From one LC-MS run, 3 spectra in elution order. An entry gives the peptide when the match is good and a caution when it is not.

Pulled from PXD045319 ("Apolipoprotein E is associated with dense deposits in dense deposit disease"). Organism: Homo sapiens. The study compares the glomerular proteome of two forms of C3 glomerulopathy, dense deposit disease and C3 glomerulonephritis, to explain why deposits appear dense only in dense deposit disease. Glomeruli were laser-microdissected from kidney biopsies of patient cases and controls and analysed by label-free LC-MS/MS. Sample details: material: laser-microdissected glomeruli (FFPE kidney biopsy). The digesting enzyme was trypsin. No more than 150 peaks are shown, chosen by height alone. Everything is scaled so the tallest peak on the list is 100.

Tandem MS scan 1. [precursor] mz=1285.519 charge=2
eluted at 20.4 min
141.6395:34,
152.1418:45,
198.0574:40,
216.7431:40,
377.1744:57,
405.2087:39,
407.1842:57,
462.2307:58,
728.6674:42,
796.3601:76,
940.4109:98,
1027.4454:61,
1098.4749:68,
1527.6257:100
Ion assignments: y19 1527.63, y12 940.41, y10 796.36, y14 1098.47, y13 1027.45, y6 462.23, y5 405.21
Match: GSGFGGESGGSYGGGEEASGSGGGYGGGSGK
Confidence: 60%
Competing matches: another sequence or form 40%

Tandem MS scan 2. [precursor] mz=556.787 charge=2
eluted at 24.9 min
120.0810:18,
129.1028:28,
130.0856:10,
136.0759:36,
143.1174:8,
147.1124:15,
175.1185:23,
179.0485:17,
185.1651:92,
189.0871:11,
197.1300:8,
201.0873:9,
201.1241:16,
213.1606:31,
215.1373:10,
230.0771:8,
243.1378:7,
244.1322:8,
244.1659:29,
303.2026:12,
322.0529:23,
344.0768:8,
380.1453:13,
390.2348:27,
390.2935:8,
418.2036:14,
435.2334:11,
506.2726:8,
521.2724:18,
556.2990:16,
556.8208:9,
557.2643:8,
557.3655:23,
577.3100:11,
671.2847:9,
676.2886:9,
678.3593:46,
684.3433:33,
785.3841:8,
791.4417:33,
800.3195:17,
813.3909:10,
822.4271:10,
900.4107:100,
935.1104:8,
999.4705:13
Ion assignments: y7 900.41, a2 185.17, imm(Y) 136.08, y5 684.34, b2 213.16, y1-H2O 129.10, y3 390.23, y4 521.27, y1 147.11, y8 999.47, int SEY 380.15, y2 303.20, y6 813.39, y1-NH3 130.09
Match: LVSEYMSK[Formyl]K
Confidence: 90%
Competing matches: none close

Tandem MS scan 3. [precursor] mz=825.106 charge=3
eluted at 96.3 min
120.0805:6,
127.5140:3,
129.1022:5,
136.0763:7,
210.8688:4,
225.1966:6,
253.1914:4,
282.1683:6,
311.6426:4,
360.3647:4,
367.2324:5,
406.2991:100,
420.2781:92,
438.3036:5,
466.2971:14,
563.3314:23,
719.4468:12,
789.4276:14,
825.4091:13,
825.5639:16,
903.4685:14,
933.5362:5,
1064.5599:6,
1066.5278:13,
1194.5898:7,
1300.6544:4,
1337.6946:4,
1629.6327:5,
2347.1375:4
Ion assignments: y5 563.33, y7 789.43, y8 903.47, b5 466.30, y9 1066.53, b8-H2O 719.45, imm(Y) 136.08, y10 1194.59, y5^2+ 282.17, a2 225.20, b4 367.23, b2 253.19
Match: [Delta:H(2)C(2)]-ILGGVISAISEAAAQYNPEPPPPR
Confidence: 40%
Competing matches: another sequence or form 60%